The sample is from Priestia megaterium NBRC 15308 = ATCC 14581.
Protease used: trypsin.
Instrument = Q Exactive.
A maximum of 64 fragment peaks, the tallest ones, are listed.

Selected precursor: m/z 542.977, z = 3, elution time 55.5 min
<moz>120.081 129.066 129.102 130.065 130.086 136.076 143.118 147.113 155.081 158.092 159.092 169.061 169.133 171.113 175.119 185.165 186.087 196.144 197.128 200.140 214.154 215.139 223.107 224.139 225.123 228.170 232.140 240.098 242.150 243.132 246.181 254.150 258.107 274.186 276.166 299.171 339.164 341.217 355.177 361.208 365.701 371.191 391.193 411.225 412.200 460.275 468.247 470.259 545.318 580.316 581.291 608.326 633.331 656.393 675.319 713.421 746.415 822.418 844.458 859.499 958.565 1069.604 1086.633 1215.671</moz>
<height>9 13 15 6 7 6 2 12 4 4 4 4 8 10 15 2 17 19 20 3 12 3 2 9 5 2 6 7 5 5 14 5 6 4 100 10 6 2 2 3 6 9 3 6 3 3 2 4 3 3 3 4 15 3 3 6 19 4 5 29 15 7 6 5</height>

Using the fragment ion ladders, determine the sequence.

Charge 3+ and m/z 542.977 put the neutral mass of the precursor at 1625.909 Da.

y series from the C-terminal end, starting value H2O + H+ (19.018):
y1 175.119: +156.101 = R
y2 276.166: +101.047 = T
y3 391.193: +115.027 = D
y5 633.331: +242.138 = a gap (could be E + L/I, or K + N, in either order)
y6 746.415: +113.084 = L/I
y7 859.499: +113.084 = L/I
y8 958.565: +99.066 = V
y9 1086.633: +128.068 = Q
y10 1215.671: +129.038 = E
Interval from the last y ion to the full peptide (MH+): 411.25 = residues not identified by this step

Starting from a proton (1.007), the b series reads from the N-terminus:
b2 171.113: +170.106 = a gap (could be A + V, or G + L/I, in either order)
b3 299.171: +128.058 = Q

b 299.171 plus y 1215.671 differs from the neutral mass plus two protons by 113.08 = L/I

Sequence with mass gaps: (170.106 Da)QLEQVLL(242.138 Da)DTR. Any L could be I.

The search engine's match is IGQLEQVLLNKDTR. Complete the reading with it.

170.106 = IG (calculated 170.106)
242.138 = NK (calculated 242.138)
Whole peptide: calculated 1625.910 Da, measured 1625.909.

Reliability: 0.99
Ions assigned:
ion	m/z
a2	143.118
y1-NH3	158.092
b2	171.113
y1	175.119
int(GQ)	186.087
int(QL-CO)	214.154
int(LE-CO)	215.139
int(LE-H2O)	225.123
int(EQ-H2O)	240.098
int(QL)	242.150
int(LE)	243.132
int(EQ)	258.107
y2	276.166
b3	299.171
int(QVL)	341.217
int(QLE)	371.191
y3	391.193
int(LEQV)	470.259
y5	633.331
y6	746.415
y7	859.499
y8	958.565
y9-NH3	1069.604
y9	1086.633
y10	1215.671